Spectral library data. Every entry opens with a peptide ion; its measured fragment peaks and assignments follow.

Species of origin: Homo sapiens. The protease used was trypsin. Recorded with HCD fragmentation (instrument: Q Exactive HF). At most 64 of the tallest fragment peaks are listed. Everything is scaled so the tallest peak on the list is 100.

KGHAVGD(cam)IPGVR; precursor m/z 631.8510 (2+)
1) 101.0713 → 8
2) 102.0554 → 9
3) 110.0716 → 73 imm H
4) 112.0874 → 10 imm R-NH3
5) 115.0867 → 7
6) 129.1023 → 72
7) 130.0865 → 8
8) 136.0758 → 8
9) 141.1021 → 18
10) 143.1176 → 10
11) 147.1124 → 10
12) 155.0813 → 11 PG internal
13) 167.0931 → 16 GH-CO internal
14) 169.0970 → 10 b(2)-NH3
15) 173.1284 → 9
16) 175.1189 → 78 y(1)
17) 178.0630 → 9
18) 181.1089 → 11 HA-CO internal
19) 186.1235 → 19 b(2)
20) 195.0879 → 27 GH internal
21) 209.1036 → 37 HA internal
22) 226.1545 → 8
23) 252.1092 → 23
24) 254.1488 → 8 PGV internal
25) 257.1602 → 7 y(2)-NH3
26) 266.1245 → 26 GHA internal
27) 271.1745 → 7
28) 305.1714 → 18 b(3)-H2O
29) 308.1716 → 7 HAV internal
30) 323.1454 → 8
31) 323.1827 → 20 b(3)
32) 365.1931 → 9 GHAV internal
33) 366.2266 → 8 a(4)
34) 368.2298 → 8
35) 376.2094 → 8 b(4)-H2O
36) 380.2030 → 12
37) 394.2186 → 28 b(4)
38) 411.2351 → 45 y(4)-NH3
39) 422.2120 → 8
40) 423.2506 → 11
41) 428.2619 → 52 y(4)
42) 451.2421 → 14
43) 465.2966 → 11 a(5)
44) 493.2899 → 12 b(5)
45) 522.3207 → 11
46) 539.2935 → 51 y(10)^2+
47) 541.3459 → 100 y(5)
48) 550.3035 → 22 b(6)
49) 550.7859 → 14
50) 567.8041 → 63 y(11)^2+
51) 594.2645 → 11
52) 622.8425 → 15 parent-H2O^2+
53) 623.3402 → 52 parent-NH3^2+
54) 705.3312 → 9 b(7)-NH3
55) 713.3925 → 38 y(6)
56) 722.3573 → 52 b(7)
57) 770.4139 → 69 y(7)
58) 807.4448 → 10 a(8)
59) 812.4623 → 15
60) 835.4411 → 25 b(8)
61) 869.4842 → 71 y(8)
62) 883.5019 → 14
63) 940.5212 → 71 y(9)
64) 1134.6000 → 16 y(11)
P(correct): 0.90